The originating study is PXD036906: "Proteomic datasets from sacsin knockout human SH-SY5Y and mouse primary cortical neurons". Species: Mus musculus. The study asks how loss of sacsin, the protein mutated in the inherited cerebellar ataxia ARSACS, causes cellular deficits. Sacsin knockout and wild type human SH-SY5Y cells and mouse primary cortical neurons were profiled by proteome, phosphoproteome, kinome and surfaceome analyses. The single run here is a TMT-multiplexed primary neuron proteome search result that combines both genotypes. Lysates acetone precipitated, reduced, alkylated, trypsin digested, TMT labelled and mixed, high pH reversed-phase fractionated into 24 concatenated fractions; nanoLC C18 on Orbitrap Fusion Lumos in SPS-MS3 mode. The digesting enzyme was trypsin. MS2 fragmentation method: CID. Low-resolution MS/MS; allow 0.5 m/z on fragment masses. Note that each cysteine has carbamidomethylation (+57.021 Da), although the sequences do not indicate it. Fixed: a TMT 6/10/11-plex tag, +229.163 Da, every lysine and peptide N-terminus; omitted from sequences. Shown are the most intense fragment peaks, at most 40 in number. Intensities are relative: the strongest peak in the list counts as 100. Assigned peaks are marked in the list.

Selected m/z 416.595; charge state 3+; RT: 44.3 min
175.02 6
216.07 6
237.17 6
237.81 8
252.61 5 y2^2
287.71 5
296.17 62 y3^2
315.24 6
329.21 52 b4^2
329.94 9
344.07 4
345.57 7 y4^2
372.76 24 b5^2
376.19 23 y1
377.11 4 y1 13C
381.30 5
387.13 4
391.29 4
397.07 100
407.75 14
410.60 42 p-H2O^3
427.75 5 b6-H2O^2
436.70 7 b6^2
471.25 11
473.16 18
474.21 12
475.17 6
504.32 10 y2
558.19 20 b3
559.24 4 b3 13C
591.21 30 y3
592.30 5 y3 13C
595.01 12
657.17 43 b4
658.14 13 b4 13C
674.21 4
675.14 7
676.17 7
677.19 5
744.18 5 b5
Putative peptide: SQLVSQK [0.90]
Mods: only the fixed ones
Matched intensity: 58%
Backbone bonds with an ion: 4 of 6
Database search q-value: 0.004
Species: Mus musculus
Measured neutral mass: 1246.763 Da
Residues the ladder does not order: S1-L3